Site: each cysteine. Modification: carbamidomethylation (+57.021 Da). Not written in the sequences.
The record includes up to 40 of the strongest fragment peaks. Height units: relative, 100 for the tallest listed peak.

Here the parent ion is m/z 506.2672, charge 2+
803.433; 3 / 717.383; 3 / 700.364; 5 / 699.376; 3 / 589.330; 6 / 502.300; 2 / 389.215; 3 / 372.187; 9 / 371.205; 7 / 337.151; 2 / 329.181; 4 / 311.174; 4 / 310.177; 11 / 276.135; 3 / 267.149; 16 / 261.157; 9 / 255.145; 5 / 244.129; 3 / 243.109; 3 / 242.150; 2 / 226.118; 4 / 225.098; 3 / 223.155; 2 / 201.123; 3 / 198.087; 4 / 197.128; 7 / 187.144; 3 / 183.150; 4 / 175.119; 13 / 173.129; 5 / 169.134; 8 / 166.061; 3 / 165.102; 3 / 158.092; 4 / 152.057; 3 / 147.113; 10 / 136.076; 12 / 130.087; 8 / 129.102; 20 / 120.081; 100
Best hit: FFQSIQNK
Probability: 99%
Mods: none | Chemical formula: C47H70N12O13 | Theoretical neutral mass: 1010.5185 Da | Matched intensity: 71% | Backbone bonds with an ion: 6 of 7 | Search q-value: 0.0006 | Protein: Hydroxyacid dehydrogenase (PMI3004, B4F014) | Location: 190-197 | Order not fixed by the main ion series: none
Peaks accounted for:
imm(F) 120.081
y(1)-H2O 129.102
y(1)-NH3 130.087
y(1) 147.113
internal SI-CO 173.129
internal SI 201.123
internal IQ 242.150
internal QN 243.109
y(2)-NH3 244.129
y(2) 261.157
a(2) 267.149
internal FQ 276.135
internal QSI-H2O 311.174
internal QSI 329.181
y(3)-H2O 371.205
y(3)-NH3 372.187
y(3) 389.215
y(4) 502.300
y(5) 589.330
y(6)-H2O 699.376
y(6)-NH3 700.364
y(6) 717.383

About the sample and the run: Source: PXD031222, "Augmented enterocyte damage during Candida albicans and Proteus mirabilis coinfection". The study's record names Candida albicans and Proteus mirabilis HI4320. Recorded for this sample: strain: HI4320; medium: KBM cell culture medium; treatment: none (unconditioned medium); time: 5 h. For digestion, trypsin was used. MS instrument: Q Exactive HF.